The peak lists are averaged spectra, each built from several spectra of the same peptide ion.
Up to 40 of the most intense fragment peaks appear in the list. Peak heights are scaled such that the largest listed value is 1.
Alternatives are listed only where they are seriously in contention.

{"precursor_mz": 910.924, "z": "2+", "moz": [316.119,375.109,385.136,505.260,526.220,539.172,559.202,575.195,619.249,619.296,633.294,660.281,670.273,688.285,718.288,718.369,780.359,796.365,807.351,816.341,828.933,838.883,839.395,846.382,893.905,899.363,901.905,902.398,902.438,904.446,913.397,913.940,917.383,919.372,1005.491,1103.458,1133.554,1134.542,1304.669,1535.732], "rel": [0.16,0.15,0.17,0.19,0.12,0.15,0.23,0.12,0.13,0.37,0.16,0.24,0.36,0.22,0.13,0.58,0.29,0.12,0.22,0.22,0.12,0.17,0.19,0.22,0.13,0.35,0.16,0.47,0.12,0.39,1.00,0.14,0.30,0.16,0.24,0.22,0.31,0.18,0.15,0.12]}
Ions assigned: 505.26 [y4], 619.30 [y5], 718.37 [y6], 904.45 [y7], 1005.49 [y8], 1133.55 [y9], 838.88 [y16^2], 575.20 [b8], 688.29 [b9], 816.34 [b10], 917.38 [b11], 1103.46 [b12], 385.14 [b6-H2O], 670.27 [b9-H2O], 899.36 [b11-H2O], 660.28 [a9], 901.91 [parent-H2O^2], 902.40 [parent-NH3^2], 839.40 [y16^2 M+1], 1134.54 [y9 M+1]
Call: SGSGGGDGIQTWVNEQTK - 90%
Modified residues: none | Elemental formula: C75H117N23O30 | Calculated mass: 1819.8337 Da | Explained intensity: 57%

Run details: The sample is from Zea mays. The fragmentation method was CID.